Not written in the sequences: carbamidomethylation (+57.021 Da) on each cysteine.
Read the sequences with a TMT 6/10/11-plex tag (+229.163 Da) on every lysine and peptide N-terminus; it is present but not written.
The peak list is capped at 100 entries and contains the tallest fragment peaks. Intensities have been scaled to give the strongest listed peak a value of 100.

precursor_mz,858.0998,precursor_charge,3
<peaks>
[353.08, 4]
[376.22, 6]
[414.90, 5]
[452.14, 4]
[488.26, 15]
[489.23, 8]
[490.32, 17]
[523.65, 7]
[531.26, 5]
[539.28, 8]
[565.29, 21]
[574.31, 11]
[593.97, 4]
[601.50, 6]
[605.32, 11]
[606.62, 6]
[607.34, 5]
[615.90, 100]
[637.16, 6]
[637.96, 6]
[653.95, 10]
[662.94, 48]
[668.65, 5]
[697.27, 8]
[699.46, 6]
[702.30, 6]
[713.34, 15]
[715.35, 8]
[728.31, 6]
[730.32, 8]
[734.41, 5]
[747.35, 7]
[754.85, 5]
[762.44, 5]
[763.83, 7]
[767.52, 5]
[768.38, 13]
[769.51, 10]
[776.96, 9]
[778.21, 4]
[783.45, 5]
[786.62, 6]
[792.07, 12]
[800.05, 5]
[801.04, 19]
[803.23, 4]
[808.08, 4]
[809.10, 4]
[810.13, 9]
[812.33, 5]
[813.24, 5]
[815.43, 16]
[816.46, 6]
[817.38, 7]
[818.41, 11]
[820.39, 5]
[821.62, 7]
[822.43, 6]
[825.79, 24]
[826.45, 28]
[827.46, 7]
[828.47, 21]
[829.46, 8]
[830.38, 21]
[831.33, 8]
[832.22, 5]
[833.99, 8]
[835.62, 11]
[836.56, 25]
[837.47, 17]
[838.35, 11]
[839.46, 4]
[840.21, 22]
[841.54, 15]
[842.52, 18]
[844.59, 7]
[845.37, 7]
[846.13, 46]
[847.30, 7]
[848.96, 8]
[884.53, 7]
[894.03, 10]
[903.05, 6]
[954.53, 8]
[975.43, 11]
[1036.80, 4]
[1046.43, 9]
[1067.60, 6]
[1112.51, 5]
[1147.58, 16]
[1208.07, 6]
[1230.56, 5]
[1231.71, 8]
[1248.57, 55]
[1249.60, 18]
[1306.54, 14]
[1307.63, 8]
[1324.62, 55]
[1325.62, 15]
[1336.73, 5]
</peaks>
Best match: ASTPEIM(ox)ATTPDGTVSYDNK
Reliability: near certain, 99%
Modified residues: oxidation on M7
Formula: C104[13C]8H180N24[15N]2O40S
Mass error: -0.2 ppm
Explained intensity: 43%
Cleavages seen: 11 of 19
Neutral mass: 2571.278 Da
Stretches of unproven order: A1-E5, M7-A8, P11-D12, G13-T14, V15-S16
Peak identities:
376.22 → y1
490.32 → y2
574.31 → b9++
605.32 → y3
615.90 → b10-H2O++
653.95 → y10-H2O++
662.94 → y10++
713.34 → y11++
715.35 → b5
763.83 → y12++
768.38 → y4
801.04 → b14-H2O++
810.13 → b14++
828.47 → b6
829.46 → b6 13C
894.03 → b16-H2O++
954.53 → y6
975.43 → b7 or b17-H2O++
1046.43 → b8
1112.51 → y8
1147.58 → b9
1230.56 → b10-H2O
1248.57 → b10
1249.60 → b10 13C
1324.62 → y10
1325.62 → y10 13C

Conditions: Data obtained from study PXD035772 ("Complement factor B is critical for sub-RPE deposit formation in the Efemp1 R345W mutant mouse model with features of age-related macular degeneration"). The biological source of the sample is Mus musculus. The proteins underwent trypsin digestion. The fragmentation method was CID, and the measurements were made on Orbitrap Fusion Lumos. The fragment scans are low resolution (about ±0.5 m/z).